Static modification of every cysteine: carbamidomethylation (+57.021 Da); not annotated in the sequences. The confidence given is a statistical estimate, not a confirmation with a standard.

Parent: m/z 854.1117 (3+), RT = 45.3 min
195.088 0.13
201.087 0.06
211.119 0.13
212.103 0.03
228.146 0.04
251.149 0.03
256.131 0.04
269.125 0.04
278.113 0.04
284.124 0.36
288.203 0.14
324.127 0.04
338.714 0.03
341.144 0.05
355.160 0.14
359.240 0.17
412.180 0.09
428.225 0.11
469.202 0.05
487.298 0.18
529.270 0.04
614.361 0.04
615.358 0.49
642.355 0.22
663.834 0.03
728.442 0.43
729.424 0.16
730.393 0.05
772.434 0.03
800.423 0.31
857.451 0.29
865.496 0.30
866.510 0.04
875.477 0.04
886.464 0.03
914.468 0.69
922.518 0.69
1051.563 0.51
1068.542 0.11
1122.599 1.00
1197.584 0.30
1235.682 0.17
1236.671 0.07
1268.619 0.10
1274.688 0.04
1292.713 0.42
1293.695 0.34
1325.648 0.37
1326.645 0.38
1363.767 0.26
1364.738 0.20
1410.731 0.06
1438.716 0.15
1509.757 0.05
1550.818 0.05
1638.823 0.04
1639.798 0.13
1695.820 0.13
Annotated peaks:
288.20	y2+ +LR
359.24	y3+ +A
487.30	y4+ +Q
615.36	y5+ +Q
728.44	y6+ +L
865.50	y7+ +H
922.52	y8+ +G
1051.56	y9+ +E
1122.60	y10+ +A
1235.68	y11+ +I
1292.71	y12+ +G
228.15	b2+ +AR
428.23	b4+ +AE
529.27	b5+ +T
642.36	b6+ +L
800.42	b8+ +SA
857.45	b9+ +G
914.47	b10+ +G
1068.54	b12+ +PG
1197.58	b13+ +E
1268.62	b14+ +A
1325.65	b15+ +G
1438.72	b16+ +I
1509.76	b17+ +A
1638.82	b18+ +E
1695.82	b19+ +G
1274.69	y12-H2O+
211.12	b2-NH3+
256.13	b5-H2O++
614.36	a6+
772.43	a8+
1410.73	a16+
195.09	int GH
201.09	int AE
212.10	int GGP
251.15	int HL
269.13	int GGPG
284.12	int PGE
341.14	int GPGE
355.16	int PGEA
412.18	int PGEAG
1326.65	b15+ isotope
Candidates:
1. ARAETLSAGGPGEAGIAEGHLQQALR [firm, 99%]
Elemental formula: C107H178N36O37 | Precursor error: -0.8 ppm | Bond coverage: 20 of 25 | Protein match: LemA family protein (F6W70_05135, A0A4Y4B5M3) | Residues the ladder does not order: A1-R2, A3-E4, S7-A8, P11-G12, L25-R26

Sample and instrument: The sample under study is from Microbacterium sp. The protease here was trypsin. Instrument used: Q Exactive HF.